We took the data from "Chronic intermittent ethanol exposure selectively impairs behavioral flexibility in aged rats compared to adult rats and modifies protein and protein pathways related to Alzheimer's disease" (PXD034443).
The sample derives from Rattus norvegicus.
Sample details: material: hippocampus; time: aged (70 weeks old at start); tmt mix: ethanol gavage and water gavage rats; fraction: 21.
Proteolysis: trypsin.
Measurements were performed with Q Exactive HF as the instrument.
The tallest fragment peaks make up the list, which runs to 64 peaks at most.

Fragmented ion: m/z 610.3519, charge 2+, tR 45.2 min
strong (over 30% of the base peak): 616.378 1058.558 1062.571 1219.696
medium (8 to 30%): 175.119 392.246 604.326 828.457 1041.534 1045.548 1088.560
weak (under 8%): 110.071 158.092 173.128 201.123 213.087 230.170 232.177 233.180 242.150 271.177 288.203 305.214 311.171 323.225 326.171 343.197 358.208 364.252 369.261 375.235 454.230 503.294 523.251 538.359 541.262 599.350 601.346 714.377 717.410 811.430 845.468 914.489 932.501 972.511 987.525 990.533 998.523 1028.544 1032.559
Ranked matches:
  (tmtpro)-SPDLQSLR [99%]
PTMs: a TMTpro tag on the N-terminus | Theoretical neutral mass: 1218.6893 Da | Stretches of unproven order: P2-D3
Ions assigned: 158.09 is y1-NH3, 175.12 is y1, 271.18 is y2-NH3, 288.20 is y2, 305.21 is whole tag, 326.17 is internal PDL, 358.21 is y3-NH3, 364.25 is a1, 375.24 is y3, 392.25 is b1, 454.23 is internal PDLQ, 503.29 is y4, 541.26 is internal PDLQS, 599.35 is y5-NH3, 601.35 is prec-H2O²⁺, 604.33 is b3, 616.38 is y5, 714.38 is y6-NH3, 717.41 is b4, 811.43 is y7-NH3, 828.46 is y7, 845.47 is b5, 914.49 is b6-H2O, 932.50 is b6, 1219.70 is prec